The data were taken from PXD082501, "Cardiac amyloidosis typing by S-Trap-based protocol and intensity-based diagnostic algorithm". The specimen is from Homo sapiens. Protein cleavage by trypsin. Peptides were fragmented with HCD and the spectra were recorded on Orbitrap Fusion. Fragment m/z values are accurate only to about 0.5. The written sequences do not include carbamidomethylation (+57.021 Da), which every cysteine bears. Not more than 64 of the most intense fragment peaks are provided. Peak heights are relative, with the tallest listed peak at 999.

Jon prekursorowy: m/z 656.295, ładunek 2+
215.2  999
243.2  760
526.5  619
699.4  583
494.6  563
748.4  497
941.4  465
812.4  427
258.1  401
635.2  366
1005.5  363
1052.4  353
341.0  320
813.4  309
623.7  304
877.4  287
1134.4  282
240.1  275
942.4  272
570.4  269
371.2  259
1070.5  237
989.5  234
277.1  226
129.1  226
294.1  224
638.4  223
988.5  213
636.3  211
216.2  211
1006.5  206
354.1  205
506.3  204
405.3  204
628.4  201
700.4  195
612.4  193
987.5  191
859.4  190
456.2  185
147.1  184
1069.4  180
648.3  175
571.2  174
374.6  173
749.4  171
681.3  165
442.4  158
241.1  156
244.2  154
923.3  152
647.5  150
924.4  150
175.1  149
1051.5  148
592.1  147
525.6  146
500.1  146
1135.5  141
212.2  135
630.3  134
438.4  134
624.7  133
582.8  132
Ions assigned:
129.1,y1-H2O
147.1,y1
215.2,a2
243.2,b2
277.1,y2-NH3
294.1,y2
354.1,b3-NH3
371.2,b3
570.4,y4
647.5,parent-H2O++
681.3,y5-H2O
699.4,y5
700.4,y5 13C
812.4,y6
941.4,y7
942.4,y7 13C
1069.4,y8
Call: IEQEIEM(ox)EM(ox)K
Reliability: almost certain
Modified residues: oxidation on M7 and oxidation on M9
Elemental formula: C53H90N12O22S2
Calculated mass: 1310.5734 Da
Explained intensity: 35%
Protein's organism: Homo sapiens
Precursor neutral mass: 1310.575 Da
Residues whose order the peaks leave open: I1-E2, M7-E8